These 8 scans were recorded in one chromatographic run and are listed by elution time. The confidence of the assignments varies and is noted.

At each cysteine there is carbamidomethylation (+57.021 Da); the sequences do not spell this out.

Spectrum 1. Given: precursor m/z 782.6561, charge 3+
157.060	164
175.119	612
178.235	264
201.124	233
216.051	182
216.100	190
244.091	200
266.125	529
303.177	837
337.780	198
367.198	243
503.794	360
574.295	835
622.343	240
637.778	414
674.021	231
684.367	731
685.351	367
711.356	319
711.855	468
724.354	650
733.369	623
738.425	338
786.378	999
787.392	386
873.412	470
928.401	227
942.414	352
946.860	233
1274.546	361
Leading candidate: SSSSVS(ph)PSSNAPGSCSPDGVDQR isolated at M+1, 40% / SS(ph)SSVSPSSNAPGSCSPDGVDQR isolated at M+1, 20% / S(ph)SSSVSPSSNAPGSCSPDGVDQR isolated at M+1, 10% / SSSSVSPS(ph)SNAPGSCSPDGVDQR isolated at M+1, 5% / something else, 25%
Ion assignments for the first candidate: y1 175.119, y2 303.177, y5 574.295, y7 786.378, y8 873.412, y12 1274.546, y12^2 637.778, b2-H2O 157.060, b3-H2O 244.091

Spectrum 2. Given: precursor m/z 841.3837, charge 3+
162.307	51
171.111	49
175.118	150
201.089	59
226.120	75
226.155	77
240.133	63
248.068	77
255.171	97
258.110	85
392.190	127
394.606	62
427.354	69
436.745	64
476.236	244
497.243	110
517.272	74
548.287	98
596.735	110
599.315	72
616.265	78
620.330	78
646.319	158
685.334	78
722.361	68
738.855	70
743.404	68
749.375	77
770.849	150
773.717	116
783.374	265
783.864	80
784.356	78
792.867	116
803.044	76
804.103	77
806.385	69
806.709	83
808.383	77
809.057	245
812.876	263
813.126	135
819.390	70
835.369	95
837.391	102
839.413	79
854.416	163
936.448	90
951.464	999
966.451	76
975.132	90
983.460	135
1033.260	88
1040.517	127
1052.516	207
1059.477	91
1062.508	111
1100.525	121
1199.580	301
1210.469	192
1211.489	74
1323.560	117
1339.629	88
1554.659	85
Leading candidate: SSPRS(ph)PTNSSEIFTPAHEENVR, 55% / SS(ph)PRSPTNSSEIFTPAHEENVR, 30% / S(ph)SPRSPTNSSEIFTPAHEENVR, 10%
Ion assignments for the first candidate: y1 175.118, y4 517.272, y5 646.319, y6 783.374, y6^2 392.190, y7 854.416, y8 951.464, y8^2 476.236, y9 1052.516, y10 1199.580, y14^2 808.383, b11 1210.469, b12 1323.560, y7-NH3 837.391, b5-H3PO4 497.243, b10-H3PO4 983.460, b11-H2O^2 596.735, b14-NH3 1554.659, parent-H2O^3 835.369

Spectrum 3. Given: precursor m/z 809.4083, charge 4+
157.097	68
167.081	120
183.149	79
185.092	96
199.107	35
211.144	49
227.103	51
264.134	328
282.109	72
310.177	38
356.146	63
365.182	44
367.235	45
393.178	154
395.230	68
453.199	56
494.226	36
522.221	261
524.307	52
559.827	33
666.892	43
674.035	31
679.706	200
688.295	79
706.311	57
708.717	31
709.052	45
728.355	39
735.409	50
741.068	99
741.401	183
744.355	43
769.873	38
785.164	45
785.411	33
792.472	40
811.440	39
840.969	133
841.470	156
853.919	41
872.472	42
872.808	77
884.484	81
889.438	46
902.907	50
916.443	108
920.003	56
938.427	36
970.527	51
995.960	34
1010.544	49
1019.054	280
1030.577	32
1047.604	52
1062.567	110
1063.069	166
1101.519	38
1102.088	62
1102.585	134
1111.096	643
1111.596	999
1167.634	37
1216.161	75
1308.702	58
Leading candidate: S(ph)PPEEPSPLPSPTASPNHTLAPASPAPVRPR, 90% / SPPEEPS(ph)PLPSPTASPNHTLAPASPAPVRPR, 10%
Monoisotopic mass: 3233.5870 Da
Ion assignments for the first candidate: y10 1047.604, y10^2 524.307, y11^2 559.827, y13^2 666.892, y16^2 840.969, y17^2 884.484, y18^2 920.003, y19^2 970.527, y20^2 1019.054, y20^3 679.706, y21^2 1062.567, y21^3 708.717, y22^2 1111.096, y22^3 741.068, y23^2 1167.634, y24^2 1216.161, y26^3 872.472, y10-NH3 1030.577, y20-NH3^2 1010.544, y22-H2O^2 1102.088, y22-NH3^2 1102.585, b2-H3PO4 167.081, b3-H3PO4 264.134, b4-H3PO4 393.178, b5-H3PO4 522.221, b7-H3PO4 706.311, b9-H3PO4 916.443, internal-PS-CO 157.097, internal-PL-CO 183.149, internal-PS 185.092, internal-PT 199.107, internal-PL 211.144, internal-PE 227.103, internal-PEE 356.146, internal-PSPL 395.230, internal-PPEE 453.199, y21^3 M+1 709.052, y22^3 M+1 741.401, y16^2 M+1 841.470, y26^3 M+1 872.808, y21^2 M+1 1063.069, y22^2 M+1 1111.596

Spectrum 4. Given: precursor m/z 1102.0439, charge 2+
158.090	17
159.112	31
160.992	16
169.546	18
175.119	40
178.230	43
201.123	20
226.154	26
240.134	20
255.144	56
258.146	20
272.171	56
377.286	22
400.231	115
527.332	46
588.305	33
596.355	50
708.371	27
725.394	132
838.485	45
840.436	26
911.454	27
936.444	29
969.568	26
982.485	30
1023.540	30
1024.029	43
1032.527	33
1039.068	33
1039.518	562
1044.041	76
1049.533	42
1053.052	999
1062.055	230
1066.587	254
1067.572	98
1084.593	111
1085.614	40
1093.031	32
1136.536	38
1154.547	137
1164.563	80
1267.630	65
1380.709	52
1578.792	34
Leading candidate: SLLGRS(ph)LELN(deam)GAGEPVEGAPR, 90%
Monoisotopic mass: 2202.0682 Da
Ion assignments: y1 175.119, y2 272.171, y4 400.231, y7 725.394, y9 911.454, y10 982.485, y11 1039.518, y12 1154.547, y13 1267.630, b2 201.123, b5 527.332, b8 936.444, b9 1049.533, b10 1164.563, y1-NH3 158.090, y2-NH3 255.144, y7-NH3 708.371, y12-H2O 1136.536, y16-H3PO4 1578.792, b6-H3PO4 596.355, b8-H3PO4 838.485, b9-NH3 1032.527, b10-H3PO4 1066.587, b14-H3PO4 1380.709, parent-H3PO4^2 1053.052, parent-H2O^2 1093.031

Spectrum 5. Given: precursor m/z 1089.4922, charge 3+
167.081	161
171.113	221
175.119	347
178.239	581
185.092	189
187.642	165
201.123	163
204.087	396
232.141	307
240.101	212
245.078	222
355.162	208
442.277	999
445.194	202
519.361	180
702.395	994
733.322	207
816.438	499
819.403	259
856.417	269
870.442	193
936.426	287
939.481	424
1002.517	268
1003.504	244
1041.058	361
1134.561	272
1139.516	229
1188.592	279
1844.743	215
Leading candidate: TPSQQSNILDN(deam)GQEDVS(ph)PSGQWNPYPLGR isolated at M+1, 40% / TPSQQSNILDNGQEDVS(ph)PSGQ(deam)WNPYPLGR isolated at M+1, 25% / TPSQQSNILDNGQEDVS(ph)PSGQWNPYPLGR isolated at M+2, 20% / something else, 15%
Ion assignments for the first candidate: y1 175.119, y2 232.141, y4 442.277, y6 702.395, y7 816.438, y8 1002.517, b8 856.417, a2 171.113, internal-PS-H2O 167.081, internal-PS 185.092, internal-ED 245.078

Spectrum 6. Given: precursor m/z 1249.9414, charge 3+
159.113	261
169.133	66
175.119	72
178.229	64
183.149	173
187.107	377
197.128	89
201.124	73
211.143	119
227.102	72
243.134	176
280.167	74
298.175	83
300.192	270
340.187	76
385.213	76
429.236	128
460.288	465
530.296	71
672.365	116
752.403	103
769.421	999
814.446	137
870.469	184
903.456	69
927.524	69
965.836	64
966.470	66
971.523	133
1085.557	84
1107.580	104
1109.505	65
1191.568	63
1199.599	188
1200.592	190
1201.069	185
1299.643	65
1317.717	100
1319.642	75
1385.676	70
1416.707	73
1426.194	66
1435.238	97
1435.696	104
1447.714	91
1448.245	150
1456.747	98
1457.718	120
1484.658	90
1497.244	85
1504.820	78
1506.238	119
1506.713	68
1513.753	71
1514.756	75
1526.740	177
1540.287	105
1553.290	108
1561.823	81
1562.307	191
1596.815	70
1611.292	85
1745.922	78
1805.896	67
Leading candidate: SVIEPLPVTPTRDVATS(ph)PIS(ph)PTENNTTPPDALTR isolated at M+1, 70% / SVIEPLPVT(ph)PTRDVATSPIS(ph)PTENNTTPPDALTR isolated at M+1, 10% / SVIEPLPVTPTRDVAT(ph)SPIS(ph)PTENNTTPPDALTR isolated at M+1, 5% / something else, 15%
Ion assignments for the first candidate: y1 175.119, y4 460.288, y6 672.365, y7 769.421, y7^2 385.213, y8 870.469, y9 971.523, y10 1085.557, y11 1199.599, y14 1526.740, b2 187.107, b3 300.192, b4 429.236, b14 1504.820, y7-NH3 752.403, y17-H3PO4 1805.896, y17-H3PO4^2 903.456, b17-H3PO4 1745.922, b22-H2O^2 1201.069, a2 159.113, internal-PV-CO 169.133, internal-PL-CO 183.149, internal-PV 197.128, internal-VT 201.124, internal-PL 211.143, internal-EP 227.102, internal-IE 243.134, internal-PVT-H2O 280.167, internal-PVT 298.175, internal-IEP 340.187, y11 M+1 1200.592

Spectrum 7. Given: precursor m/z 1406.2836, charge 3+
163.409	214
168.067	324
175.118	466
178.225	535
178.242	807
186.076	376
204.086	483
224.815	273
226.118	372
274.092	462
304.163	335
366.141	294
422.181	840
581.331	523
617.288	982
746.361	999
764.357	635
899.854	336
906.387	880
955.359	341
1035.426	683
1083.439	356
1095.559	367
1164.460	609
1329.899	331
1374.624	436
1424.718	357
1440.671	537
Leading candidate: LIPLLEQPVTEDDSEEEFFDAPCS(ph)PLEECPQVSCR isolated at M+1, 55% / something else, 45%
Ion assignments: y1 175.118, y3 422.181, y6 746.361, y7 906.387, y8 1035.426, y9 1164.460, y11 1374.624, y14^2 899.854, internal-PLLEQ 581.331

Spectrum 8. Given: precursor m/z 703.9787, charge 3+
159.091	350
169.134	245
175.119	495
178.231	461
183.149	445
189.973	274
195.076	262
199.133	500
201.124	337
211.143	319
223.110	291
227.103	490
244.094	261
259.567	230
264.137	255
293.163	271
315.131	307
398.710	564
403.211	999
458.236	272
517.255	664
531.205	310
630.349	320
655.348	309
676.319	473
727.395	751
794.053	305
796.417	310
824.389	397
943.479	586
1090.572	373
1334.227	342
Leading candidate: ATENDIYNFFS(ph)PLNPMR isolated at M+1, 98%
Monoisotopic mass: 2107.9074 Da
Ion assignments: y1 175.119, y3 403.211, y4 517.255, y6 727.395, b5 531.205, y7-H3PO4 796.417, y7-H3PO4^2 398.710, y8-H3PO4 943.479, internal-PL-CO 183.149, internal-PL 211.143, internal-EN 244.094

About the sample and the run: Species sampled: Mus musculus. Recorded for this sample: strain: C57; material: sensorimotor cortex homogenate; treatment: alpha-synuclein preformed fibrils; time: 3 months post-injection; extract: phosphopeptide enrichment (PolyMAC). Digestion enzyme: trypsin. Acquired on Orbitrap Fusion Lumos with HCD.